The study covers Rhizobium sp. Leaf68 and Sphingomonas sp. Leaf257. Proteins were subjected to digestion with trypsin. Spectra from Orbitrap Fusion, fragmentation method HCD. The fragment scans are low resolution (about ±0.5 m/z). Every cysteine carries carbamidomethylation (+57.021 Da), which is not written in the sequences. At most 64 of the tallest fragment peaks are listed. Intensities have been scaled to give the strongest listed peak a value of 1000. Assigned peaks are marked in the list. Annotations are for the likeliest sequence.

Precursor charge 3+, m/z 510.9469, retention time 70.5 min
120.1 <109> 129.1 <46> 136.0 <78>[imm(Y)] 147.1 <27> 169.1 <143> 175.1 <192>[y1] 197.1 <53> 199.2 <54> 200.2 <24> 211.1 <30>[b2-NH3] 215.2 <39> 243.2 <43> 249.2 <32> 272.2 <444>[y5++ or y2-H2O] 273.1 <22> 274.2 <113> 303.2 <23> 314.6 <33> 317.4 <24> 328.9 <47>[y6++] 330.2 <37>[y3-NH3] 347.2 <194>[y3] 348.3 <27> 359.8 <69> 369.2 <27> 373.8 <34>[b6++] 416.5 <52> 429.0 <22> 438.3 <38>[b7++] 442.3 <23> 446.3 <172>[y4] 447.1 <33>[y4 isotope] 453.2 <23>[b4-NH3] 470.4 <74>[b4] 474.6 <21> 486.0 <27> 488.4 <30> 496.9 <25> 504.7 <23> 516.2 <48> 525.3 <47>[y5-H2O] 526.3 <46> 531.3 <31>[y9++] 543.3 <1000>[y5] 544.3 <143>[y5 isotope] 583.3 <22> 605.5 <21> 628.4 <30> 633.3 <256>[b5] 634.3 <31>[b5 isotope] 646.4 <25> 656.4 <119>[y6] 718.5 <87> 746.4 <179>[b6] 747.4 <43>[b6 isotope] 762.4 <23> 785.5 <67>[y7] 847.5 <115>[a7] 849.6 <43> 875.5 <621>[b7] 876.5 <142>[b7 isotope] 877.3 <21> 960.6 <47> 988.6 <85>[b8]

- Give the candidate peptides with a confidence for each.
  ARLEYLELPVGDR
P(correct): 99%
Also possible: none found